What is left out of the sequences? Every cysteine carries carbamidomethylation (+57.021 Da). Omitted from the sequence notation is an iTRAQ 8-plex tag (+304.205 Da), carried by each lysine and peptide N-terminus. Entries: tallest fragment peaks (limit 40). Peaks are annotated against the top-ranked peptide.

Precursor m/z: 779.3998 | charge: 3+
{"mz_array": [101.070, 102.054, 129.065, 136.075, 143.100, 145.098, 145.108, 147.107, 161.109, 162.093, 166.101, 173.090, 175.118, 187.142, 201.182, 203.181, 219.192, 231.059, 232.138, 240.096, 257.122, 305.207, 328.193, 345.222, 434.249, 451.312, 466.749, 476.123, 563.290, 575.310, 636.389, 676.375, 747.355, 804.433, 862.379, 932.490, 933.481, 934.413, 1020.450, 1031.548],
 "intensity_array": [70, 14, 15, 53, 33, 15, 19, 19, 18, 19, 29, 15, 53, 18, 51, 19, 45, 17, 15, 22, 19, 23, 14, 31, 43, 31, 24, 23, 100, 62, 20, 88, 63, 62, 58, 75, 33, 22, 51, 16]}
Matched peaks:
* 101.070 = imm Q
* 102.054 = imm E
* 173.090 = internal-AT
* 175.118 = y1
* 232.138 = y2
* 257.122 = internal-QQ
* 305.207 = tag ion
* 328.193 = y3-NH3
* 345.222 = y3
* 434.249 = b1
* 563.290 = b2
* 575.310 = y5
* 676.375 = b3
* 747.355 = y7
* 804.433 = b4
* 862.379 = y8
* 932.490 = b5
* 1020.450 = y10
* 1031.548 = b6
Suggested sequence: EEIQQVATLSAN[Deamidated]GDTEIGR, probability 99%
Mods: deamidation on N12
Elemental formula: C90[13C]7H162N27[15N]O38
Precursor error: -1.5 ppm
Observed mass: 2335.178 Da

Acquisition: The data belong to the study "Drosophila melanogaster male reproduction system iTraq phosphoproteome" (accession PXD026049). Organism of origin: Drosophila melanogaster. The sample: material: male reproductive system (testis, accessory gland, ejaculatory duct, ejaculatory bulb); extract: TiO2 phosphopeptide enrichment; mixed conditions: Wolbachia wMel-infected and uninfected males, 3 replicates each. The protease here was trypsin. Instrument = Q Exactive HF; fragmentation = HCD.